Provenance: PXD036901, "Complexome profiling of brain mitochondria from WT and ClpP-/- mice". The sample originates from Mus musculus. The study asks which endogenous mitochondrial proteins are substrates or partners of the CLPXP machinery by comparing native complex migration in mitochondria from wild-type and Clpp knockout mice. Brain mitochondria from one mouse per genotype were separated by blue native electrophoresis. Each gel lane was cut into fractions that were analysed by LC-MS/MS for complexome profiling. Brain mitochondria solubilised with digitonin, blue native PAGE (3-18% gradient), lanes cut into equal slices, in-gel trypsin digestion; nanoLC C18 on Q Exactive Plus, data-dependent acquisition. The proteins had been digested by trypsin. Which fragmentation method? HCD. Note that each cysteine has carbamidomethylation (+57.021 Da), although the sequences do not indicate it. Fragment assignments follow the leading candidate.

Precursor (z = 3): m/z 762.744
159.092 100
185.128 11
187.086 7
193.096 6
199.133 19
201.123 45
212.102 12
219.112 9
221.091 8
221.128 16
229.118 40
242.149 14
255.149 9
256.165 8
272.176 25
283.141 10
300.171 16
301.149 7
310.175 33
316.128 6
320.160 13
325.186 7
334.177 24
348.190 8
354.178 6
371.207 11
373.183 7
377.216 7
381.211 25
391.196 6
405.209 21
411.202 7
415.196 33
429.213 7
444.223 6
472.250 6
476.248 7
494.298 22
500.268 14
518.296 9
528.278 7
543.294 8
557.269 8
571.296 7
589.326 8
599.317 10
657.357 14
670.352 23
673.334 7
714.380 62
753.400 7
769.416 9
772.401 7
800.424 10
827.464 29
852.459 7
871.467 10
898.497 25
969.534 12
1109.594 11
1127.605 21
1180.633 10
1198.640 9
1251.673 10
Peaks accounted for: y2 at 310.175, y3 at 381.211, y4 at 494.298, y5 at 657.357, y6 at 714.380, y7 at 827.464, y8 at 898.497, y9 at 969.534, y11 at 1127.605, y12 at 1198.640, b2 at 229.118, b3 at 415.196, b4 at 528.278, b5 at 599.317, b6 at 670.352, b7 at 769.416, y11-H2O at 1109.594, y12-H2O at 1180.633, y13-H2O at 1251.673, y16-NH3(2+) at 800.424, b8-H2O at 852.459, a2 at 201.123, int(IA) at 185.128, int(GY-CO) at 193.096, int(FA) at 219.112, int(GY) at 221.091, int(AAV) at 242.149, int(IAA) at 256.165, int(WI-CO) at 272.176, int(WI) at 300.171, int(AAGT) at 301.149, int(EW) at 316.128, int(TFA) at 320.160, int(LGY) at 334.177, int(VTF) at 348.190, int(WIA) at 371.207, int(TFAA) at 391.196, int(ALGY) at 405.209, int(EWI-H2O) at 411.202, int(EWI) at 429.213, W immonium at 159.092
Leading candidate: VEWIAAVTFAAGTAALGYLAYK (near certain, 99%)
Monoisotopic mass: 2285.2096 Da
Intensity explained: 79%
Protein match: CDGSH iron-sulfur domain-containing protein 1 (Cisd1, Q91WS0)
Protein's organism: Mus musculus
Order not shown by the fragments: V1-E2, T8-A10, G12-T13, Y21-K22